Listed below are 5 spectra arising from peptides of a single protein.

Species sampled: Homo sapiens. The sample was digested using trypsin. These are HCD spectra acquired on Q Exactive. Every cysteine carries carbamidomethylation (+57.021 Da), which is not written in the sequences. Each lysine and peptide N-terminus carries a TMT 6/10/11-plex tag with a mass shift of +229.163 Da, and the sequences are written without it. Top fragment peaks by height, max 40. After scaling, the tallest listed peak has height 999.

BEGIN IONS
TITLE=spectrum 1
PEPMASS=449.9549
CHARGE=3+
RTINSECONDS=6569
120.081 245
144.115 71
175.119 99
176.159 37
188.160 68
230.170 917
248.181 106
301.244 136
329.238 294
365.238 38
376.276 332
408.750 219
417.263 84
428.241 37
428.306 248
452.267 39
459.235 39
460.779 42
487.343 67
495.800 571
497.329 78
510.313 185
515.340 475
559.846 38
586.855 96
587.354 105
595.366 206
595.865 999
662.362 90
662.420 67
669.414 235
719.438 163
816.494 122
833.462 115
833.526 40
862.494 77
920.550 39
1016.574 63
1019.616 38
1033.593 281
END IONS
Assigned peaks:
120.081: imm. F
230.170: cleaved tag
301.244: a1
329.238: b1
376.276: y1
408.750: y5-NH3++
417.263: y5++
428.306: b2
452.267: y6-NH3++
460.779: y6++
487.343: a3
497.329: b3-H2O
510.313: y7++
515.340: b3
662.420: y3-NH3
669.414: b5
719.438: y4-NH3
833.526: y5
920.550: y6
1019.616: y7
Best match: VVSPGFRK (prob. 0.99)

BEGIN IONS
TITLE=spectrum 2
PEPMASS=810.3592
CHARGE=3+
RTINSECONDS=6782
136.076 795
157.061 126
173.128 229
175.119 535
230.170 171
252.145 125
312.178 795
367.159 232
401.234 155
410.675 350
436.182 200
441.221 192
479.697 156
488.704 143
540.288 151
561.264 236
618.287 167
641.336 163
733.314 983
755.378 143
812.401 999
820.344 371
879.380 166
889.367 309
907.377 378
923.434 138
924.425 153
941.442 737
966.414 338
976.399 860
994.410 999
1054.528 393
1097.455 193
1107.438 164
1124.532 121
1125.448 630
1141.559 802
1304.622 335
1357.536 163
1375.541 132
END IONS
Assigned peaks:
136.076: imm. Y
175.119: y1
230.170: cleaved tag
312.178: y2
401.234: b2
441.221: y3
540.288: y4
561.264: b3
618.287: b4
641.336: y5
733.314: b5
755.378: y6
812.401: y7
820.344: b6
879.380: a7
889.367: b7-H2O
907.377: b7
923.434: y8-H2O
941.442: y8
966.414: a8
976.399: b8-H2O
994.410: b8
1054.528: y9
1097.455: a9
1107.438: b9-H2O
1124.532: y10-NH3
1125.448: b9
1141.559: y10
1304.622: y11
1357.536: b11-H2O
1375.541: b11
Best match: GNCGDSSSMYSLEGNTVEHR (prob. 0.99)

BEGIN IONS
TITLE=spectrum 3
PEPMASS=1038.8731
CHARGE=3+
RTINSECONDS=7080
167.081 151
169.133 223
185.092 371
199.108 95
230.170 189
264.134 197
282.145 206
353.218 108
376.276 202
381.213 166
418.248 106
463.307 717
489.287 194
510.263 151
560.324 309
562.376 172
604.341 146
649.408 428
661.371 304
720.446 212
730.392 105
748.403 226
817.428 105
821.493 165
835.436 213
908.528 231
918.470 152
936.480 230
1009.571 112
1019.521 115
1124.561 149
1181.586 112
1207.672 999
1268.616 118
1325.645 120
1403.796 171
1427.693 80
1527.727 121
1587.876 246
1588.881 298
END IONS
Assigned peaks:
167.081: internal-PS-H2O
185.092: internal-PS
199.108: internal-TP
230.170: cleaved tag
264.134: internal-PSP-H2O
282.145: internal-PSP
376.276: y1
381.213: internal-PSPV
418.248: b2
463.307: y2
489.287: b3
560.324: b4
562.376: y3
604.341: y10++
649.408: y4
661.371: b5
720.446: y5
730.392: b6-H2O
748.403: b6
817.428: b7-H2O
821.493: y6
835.436: b7
908.528: y7
918.470: b8-H2O
936.480: b8
1009.571: y8
1019.521: b9-H2O
1124.561: b10
1181.586: b11
1207.672: y10
1268.616: b12
1325.645: b13
1403.796: y12
1527.727: b15
1587.876: y14
1588.881: y14 M+1
Best match: TSAATSSTTSGSGTTPSPVPTTSTASVSK (prob. 0.99)

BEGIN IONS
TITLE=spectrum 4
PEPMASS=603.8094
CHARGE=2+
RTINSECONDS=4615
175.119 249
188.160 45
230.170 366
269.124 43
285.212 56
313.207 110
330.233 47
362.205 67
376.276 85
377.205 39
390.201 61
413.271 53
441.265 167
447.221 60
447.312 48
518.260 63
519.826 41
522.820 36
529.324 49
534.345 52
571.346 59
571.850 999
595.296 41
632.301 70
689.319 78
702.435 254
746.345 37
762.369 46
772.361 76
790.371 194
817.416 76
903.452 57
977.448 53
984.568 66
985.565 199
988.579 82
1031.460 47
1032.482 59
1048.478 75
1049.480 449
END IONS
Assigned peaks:
175.119: y1
230.170: cleaved tag
362.205: a1
390.201: b1
447.221: b2
518.260: b3
595.296: parent-NH3++
632.301: b4
689.319: b5
772.361: b6-H2O
790.371: b6
817.416: y8
903.452: b7
Best match: CGANGTIER (prob. 0.99)

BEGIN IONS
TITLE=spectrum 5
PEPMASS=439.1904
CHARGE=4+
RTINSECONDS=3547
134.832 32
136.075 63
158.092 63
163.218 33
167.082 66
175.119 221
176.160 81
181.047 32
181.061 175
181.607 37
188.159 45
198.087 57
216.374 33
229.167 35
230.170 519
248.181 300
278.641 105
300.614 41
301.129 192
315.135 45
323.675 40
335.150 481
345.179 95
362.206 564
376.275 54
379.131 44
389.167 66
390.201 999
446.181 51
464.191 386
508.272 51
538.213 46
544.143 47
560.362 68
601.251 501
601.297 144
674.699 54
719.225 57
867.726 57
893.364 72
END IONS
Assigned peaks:
136.075: imm. Y
158.092: y1-NH3
175.119: y1
230.170: cleaved tag
301.129: y4++
335.150: y2
362.206: a1
390.201: b1
446.181: y3-H2O
464.191: y3
601.251: y4
601.297: b3
Best match: CPNNM[Oxidation]QYHECR (prob. 0.99)

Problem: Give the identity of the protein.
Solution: Mucin-5AC (MUC5AC, P98088).